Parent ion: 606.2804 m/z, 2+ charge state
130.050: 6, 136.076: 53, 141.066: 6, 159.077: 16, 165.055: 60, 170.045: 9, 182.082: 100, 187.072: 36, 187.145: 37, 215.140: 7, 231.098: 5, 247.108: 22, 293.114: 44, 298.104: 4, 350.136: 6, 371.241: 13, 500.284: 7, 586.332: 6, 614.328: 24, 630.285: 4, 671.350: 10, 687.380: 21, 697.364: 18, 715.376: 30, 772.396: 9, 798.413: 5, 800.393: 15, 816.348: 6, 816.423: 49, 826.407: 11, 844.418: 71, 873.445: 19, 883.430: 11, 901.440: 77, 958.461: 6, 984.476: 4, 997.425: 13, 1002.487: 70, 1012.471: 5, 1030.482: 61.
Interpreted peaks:
182.082  y1 +Y
997.425  y8
215.140  b2 +TI
371.241  b3 +R
500.284  b4 +E
614.328  b5 +N
715.376  b6 +T
844.418  b7 +E
901.440  b8 +G
1030.482  b9 +E
293.114  y2-H2O
350.136  y3-H2O
697.364  b6-H2O
826.407  b7-H2O
883.430  b8-H2O
1012.471  b9-H2O
187.145  a2
586.332  a5
687.380  a6
816.423  a7
873.445  a8
1002.487  a9
159.077  int EG-CO
187.072  int EG
231.098  int TE
136.076  imm(Y)
Possible sequences:
#1 TIRENTEGEY, probability 99%
Modifications: none | Mass error: -0.3 ppm | Protein: Probable isocitrate dehydrogenase [NAD] subunit alpha, mitochondrial (idha-1, Q93714) | Measured neutral mass: 1210.546 Da | Residues whose order the peaks leave open: T1-I2

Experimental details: Sample organism: Caenorhabditis elegans. Recorded for this sample: strain: syp-4::ha(ie29); gfp::cosa-1(meIs8); genotype: HA-tagged SYP-4, GFP-tagged COSA-1; material: meiotic nuclei from germline; time: young adult (48 hours after L1); medium: peptone-enriched nematode growth medium with E. coli OP50; treatment: bait: anti-HA antibody (SYP-4::HA); extract: anti-HA immunoprecipitation, in-gel digestion. Digestion protease: chymotrypsin.